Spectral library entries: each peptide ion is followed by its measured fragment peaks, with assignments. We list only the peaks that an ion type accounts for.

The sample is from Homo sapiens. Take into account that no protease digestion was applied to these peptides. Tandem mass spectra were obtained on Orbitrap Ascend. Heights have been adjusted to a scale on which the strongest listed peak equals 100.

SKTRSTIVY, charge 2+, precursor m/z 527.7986
136.076 19 Y immonium
182.081 26 y1+
216.135 3 b2+
281.150 13 y2+
369.716 1 y6++
484.283 1 y8++
643.353 2 b6-H2O+
661.364 4 b6+
738.414 2 y6+
746.455 42 a7+
756.438 12 b7-H2O+
774.447 83 b7+
839.464 14 y7+
845.525 76 a8+
855.502 12 b8-H2O+
873.516 100 b8+
1054.592 59 precursor+
Match confidence: very high

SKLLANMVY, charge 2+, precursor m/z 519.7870
136.076 60 Y immonium
182.081 83 y1+
186.088 5 int. AN
281.150 12 y2+
311.208 6 b3-H2O+
317.128 7 int. ANM
345.159 5 int. NMV
379.715 5 b7++
416.196 5 int. ANMV
442.302 10 b4+
513.340 8 b5+
610.358 29 b6-NH3+
627.383 39 b6+
730.429 16 a7+
740.412 7 b7-H2O+
741.397 37 b7-NH3+
758.424 100 b7+
840.461 11 b8-NH3+
857.493 47 b8+
Match confidence: very high

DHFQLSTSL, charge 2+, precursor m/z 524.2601
110.071 14 H immonium
120.081 36 F immonium
132.102 35 y1+
201.124 23 y2-H2O+
219.134 88 y2+
225.099 18 a2+
253.093 45 b2+
400.161 43 b3+
528.220 86 b4+
641.306 100 b5+
710.328 45 b6-H2O+
728.337 27 b6+
811.370 48 b7-H2O+
898.408 50 b8-H2O+
916.410 14 b8+
Match confidence: very high